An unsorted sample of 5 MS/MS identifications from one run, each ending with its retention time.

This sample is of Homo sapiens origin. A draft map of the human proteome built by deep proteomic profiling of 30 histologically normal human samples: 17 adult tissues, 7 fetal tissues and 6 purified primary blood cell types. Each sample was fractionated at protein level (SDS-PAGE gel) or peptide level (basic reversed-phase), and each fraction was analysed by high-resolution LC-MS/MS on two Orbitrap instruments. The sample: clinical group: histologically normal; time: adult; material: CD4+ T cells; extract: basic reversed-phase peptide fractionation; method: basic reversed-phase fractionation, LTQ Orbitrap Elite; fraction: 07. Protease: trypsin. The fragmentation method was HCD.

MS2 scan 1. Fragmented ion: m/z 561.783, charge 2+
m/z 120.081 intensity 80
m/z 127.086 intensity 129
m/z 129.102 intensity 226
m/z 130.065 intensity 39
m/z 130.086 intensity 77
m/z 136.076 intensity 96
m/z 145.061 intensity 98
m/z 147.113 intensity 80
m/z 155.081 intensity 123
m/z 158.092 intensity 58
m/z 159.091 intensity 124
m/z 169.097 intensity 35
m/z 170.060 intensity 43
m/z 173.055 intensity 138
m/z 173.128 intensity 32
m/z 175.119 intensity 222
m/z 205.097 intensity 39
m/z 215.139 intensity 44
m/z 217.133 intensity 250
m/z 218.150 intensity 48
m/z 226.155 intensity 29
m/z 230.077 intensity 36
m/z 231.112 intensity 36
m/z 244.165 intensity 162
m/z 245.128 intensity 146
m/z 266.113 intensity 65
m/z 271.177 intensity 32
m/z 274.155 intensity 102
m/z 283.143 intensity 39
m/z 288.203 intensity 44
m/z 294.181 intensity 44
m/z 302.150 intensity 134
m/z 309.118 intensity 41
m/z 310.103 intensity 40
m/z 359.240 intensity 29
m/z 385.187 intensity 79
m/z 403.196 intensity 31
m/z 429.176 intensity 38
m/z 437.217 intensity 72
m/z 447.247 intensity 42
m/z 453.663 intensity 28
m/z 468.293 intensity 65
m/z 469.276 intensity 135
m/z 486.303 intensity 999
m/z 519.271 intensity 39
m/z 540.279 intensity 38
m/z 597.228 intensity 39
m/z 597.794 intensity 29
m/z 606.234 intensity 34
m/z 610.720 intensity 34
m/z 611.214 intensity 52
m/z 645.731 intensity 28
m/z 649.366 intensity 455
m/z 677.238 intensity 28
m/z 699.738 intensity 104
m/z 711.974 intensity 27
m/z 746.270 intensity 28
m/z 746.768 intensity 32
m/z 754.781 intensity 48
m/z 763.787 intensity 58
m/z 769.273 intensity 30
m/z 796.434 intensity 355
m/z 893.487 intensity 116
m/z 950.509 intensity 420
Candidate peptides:
1. (carb)-EGPFYPTLR	99%
Assigned peaks:
120.081 Imm-F
127.086 int(GP-CO)
136.076 Imm-Y
145.061 a_1
155.081 int(GP)
158.092 y_1-NH3
173.055 b_1
175.119 y_1
215.139 int(TL)
217.133 int(PF-CO)
230.077 b_2
245.128 int(PF)
271.177 y_2-NH3
288.203 y_2
302.150 int(GPF)
309.118 b_3-H2O
447.247 y_7++
468.293 y_4-H2O
469.276 y_4-NH3
486.303 y_4
649.366 y_5
796.434 y_6
893.487 y_7
950.509 y_8
RT (min): 58.4

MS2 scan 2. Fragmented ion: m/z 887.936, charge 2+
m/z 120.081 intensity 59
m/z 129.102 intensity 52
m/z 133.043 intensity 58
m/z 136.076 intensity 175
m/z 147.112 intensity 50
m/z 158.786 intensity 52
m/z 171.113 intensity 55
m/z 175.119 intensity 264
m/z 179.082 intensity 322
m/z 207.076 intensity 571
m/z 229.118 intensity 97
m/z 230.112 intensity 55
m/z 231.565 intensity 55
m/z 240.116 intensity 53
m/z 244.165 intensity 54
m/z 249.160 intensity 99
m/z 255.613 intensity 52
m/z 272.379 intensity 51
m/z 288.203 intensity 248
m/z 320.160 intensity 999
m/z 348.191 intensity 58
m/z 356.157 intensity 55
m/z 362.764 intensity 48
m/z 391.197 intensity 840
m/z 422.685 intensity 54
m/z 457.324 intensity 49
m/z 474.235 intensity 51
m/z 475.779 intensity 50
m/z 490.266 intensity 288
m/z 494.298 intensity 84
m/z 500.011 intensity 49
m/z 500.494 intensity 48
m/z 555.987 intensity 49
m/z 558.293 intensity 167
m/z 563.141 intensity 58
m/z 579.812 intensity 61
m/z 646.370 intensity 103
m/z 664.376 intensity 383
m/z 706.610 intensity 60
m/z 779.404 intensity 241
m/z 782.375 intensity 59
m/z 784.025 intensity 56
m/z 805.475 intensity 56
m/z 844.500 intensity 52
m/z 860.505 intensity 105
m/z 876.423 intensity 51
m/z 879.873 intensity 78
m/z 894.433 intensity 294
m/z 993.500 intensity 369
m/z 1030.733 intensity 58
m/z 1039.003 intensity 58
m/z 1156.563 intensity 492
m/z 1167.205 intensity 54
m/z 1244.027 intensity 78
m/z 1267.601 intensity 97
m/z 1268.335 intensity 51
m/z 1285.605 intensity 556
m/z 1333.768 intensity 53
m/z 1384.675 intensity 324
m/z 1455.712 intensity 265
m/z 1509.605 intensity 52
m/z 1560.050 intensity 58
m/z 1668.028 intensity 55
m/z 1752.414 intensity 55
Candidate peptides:
1. (carb)-YIAVEYVDDTQFLR	99%
Assigned peaks:
120.081 Imm-F
136.076 Imm-Y
171.113 int(AV)
175.119 y_1
179.082 a_1
207.076 b_1
229.118 int(VE)
230.112 int(TQ)
288.203 y_2
320.160 b_2
391.197 b_3
490.266 b_4
646.370 y_5-H2O
664.376 y_5
779.404 y_6
782.375 b_6
876.423 y_7-H2O
894.433 y_7
993.500 y_8
1156.563 y_9
1267.601 y_10-H2O
1285.605 y_10
1384.675 y_11
1455.712 y_12
RT (min): 77.4

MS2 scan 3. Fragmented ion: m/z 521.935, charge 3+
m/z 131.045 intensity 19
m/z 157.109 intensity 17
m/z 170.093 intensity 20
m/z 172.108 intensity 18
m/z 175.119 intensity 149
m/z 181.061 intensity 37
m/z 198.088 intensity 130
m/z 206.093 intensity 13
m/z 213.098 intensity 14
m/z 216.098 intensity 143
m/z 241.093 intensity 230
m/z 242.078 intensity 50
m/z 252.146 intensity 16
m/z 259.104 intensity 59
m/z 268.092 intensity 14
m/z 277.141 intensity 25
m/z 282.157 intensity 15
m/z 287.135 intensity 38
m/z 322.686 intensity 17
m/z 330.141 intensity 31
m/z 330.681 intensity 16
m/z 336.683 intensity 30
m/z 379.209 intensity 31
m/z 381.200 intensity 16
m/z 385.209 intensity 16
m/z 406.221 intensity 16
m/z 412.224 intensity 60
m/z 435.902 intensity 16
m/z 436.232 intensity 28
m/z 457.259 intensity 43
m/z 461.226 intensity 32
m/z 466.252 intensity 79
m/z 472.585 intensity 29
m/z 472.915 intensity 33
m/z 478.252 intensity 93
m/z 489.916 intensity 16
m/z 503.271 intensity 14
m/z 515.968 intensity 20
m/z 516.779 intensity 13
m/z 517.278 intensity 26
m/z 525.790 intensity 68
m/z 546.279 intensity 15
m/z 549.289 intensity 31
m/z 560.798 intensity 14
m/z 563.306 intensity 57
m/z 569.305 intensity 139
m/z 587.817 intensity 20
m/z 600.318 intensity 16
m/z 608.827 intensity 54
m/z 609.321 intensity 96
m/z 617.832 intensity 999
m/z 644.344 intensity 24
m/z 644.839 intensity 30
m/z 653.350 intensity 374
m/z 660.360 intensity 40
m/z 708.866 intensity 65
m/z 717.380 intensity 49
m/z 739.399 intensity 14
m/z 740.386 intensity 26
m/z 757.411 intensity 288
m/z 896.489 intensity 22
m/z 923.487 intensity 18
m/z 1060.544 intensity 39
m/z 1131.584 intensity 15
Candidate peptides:
1. (carb)-SQAPSHRPPPPGHR	99%
Assigned peaks:
131.045 b_1
157.109 y_1-H2O
175.119 y_1
241.093 b_2-H2O
242.078 b_2-NH3
259.104 b_2
282.157 y_5++
330.141 b_3
330.681 y_6++
379.209 y_7++
381.200 int(SHR)
412.224 y_11+++
435.902 y_12+++
457.259 y_8++
466.252 y_4
478.252 int(PSHR)
517.278 y_9-NH3++
525.790 y_9++
546.279 y_5-NH3
560.798 y_10-NH3++
563.306 y_5
569.305 y_10++
608.827 y_11-H2O++
609.321 y_11-NH3++
617.832 y_11++
644.344 y_12-H2O++
644.839 y_12-NH3++
653.350 y_12++
660.360 y_6
708.866 y_13-NH3++
717.380 y_13++
740.386 y_7-NH3
757.411 y_7
896.489 y_8-NH3
RT (min): 10.2

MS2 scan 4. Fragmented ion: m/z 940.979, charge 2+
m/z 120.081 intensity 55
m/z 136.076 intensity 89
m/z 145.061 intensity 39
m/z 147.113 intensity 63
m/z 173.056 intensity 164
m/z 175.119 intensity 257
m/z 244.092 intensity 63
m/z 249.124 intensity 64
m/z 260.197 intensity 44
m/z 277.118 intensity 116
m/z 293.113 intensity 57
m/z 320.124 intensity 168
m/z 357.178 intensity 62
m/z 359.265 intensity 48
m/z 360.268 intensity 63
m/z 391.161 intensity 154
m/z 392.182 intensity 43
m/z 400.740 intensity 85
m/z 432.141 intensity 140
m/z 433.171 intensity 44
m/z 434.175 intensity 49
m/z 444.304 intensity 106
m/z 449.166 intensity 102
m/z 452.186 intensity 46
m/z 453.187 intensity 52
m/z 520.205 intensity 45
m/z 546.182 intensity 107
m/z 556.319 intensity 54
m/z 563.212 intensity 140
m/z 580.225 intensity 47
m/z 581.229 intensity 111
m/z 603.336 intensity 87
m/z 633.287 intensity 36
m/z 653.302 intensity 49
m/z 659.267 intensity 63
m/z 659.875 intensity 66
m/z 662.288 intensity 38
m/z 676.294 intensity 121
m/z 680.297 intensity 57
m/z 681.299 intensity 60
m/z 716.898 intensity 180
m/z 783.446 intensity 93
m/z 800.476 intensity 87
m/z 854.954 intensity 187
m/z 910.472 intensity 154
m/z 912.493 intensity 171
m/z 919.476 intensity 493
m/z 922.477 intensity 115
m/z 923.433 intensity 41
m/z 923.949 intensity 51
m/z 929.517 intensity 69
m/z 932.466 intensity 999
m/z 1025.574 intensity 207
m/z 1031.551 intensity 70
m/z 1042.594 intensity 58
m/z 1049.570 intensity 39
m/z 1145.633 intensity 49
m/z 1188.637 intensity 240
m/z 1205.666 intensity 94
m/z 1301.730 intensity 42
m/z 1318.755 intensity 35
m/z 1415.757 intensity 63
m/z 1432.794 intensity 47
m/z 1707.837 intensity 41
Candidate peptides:
1. (carb)-EFENLYIENLELRR	99%
Assigned peaks:
120.081 Imm-F
136.076 Imm-Y
145.061 a_1
173.056 b_1
175.119 y_1
244.092 int(EN)
249.124 int(FE-CO)
277.118 int(FE)
320.124 b_2
357.178 int(ENL)
391.161 int(FEN)
444.304 y_3
449.166 b_3
546.182 b_4-NH3
556.319 y_4-NH3
563.212 b_4
603.336 y_9++
659.267 b_5-NH3
659.875 y_10++
676.294 b_5
716.898 y_11++
783.446 y_6-NH3
800.476 y_6
854.954 y_13++
912.493 y_7-NH3
929.517 y_7
932.466 precursor-NH3++
1025.574 y_8-NH3
1042.594 y_8
1188.637 y_9-NH3
1205.666 y_9
1301.730 y_10-NH3
1318.755 y_10
1415.757 y_11-NH3
1432.794 y_11
RT (min): 67.8

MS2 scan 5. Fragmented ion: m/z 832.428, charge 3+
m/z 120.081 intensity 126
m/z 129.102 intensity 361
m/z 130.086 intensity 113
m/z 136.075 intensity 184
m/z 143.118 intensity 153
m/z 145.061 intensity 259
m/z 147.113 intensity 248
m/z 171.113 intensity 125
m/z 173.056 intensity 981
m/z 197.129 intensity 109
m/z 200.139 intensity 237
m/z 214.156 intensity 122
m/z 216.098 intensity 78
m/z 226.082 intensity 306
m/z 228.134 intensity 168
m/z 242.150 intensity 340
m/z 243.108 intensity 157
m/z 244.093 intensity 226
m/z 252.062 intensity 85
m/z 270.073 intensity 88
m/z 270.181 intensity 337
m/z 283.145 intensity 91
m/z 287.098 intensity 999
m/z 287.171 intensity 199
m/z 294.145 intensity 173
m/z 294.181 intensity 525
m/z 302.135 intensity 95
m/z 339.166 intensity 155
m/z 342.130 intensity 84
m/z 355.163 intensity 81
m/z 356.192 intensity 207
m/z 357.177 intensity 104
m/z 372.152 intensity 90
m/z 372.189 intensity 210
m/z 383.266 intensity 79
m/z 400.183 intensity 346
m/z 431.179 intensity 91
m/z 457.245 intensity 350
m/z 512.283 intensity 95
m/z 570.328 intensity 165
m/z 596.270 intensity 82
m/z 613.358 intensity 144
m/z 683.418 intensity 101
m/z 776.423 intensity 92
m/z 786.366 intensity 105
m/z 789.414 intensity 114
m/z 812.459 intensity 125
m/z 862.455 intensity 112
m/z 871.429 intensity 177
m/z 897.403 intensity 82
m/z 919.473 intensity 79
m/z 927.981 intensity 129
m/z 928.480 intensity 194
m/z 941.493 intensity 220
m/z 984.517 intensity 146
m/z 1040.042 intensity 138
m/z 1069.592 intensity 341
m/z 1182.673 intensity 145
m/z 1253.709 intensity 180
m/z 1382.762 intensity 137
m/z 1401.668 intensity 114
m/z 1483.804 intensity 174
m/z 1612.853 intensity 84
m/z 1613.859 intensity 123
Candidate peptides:
1. (carb)-ENLQLNQETEAIKEELLYFK	99%
Assigned peaks:
120.081 Imm-F
129.102 y_1-H2O
130.086 y_1-NH3
136.075 Imm-Y
145.061 a_1
147.113 y_1
173.056 b_1
200.139 int(NL-CO)
214.156 int(LQ-CO)
228.134 int(NL)
242.150 int(LQ)
243.108 int(NQ)
270.073 b_2-NH3
287.098 b_2
294.181 y_2
302.135 int(TEA)
356.192 int(NLQ)
372.152 int(NQE)
372.189 a_3
400.183 b_3
431.179 int(ETEA)
457.245 y_3
570.328 y_4
683.418 y_5
812.459 y_6
919.473 y_15-NH3++
927.981 y_15++
928.480 y_15++ 13C
941.493 y_7
984.517 y_16++
1040.042 y_17-NH3++
1069.592 y_8
1182.673 y_9
1253.709 y_10
1382.762 y_11
1483.804 y_12
1612.853 y_13
1613.859 y_13 13C
RT (min): 74.3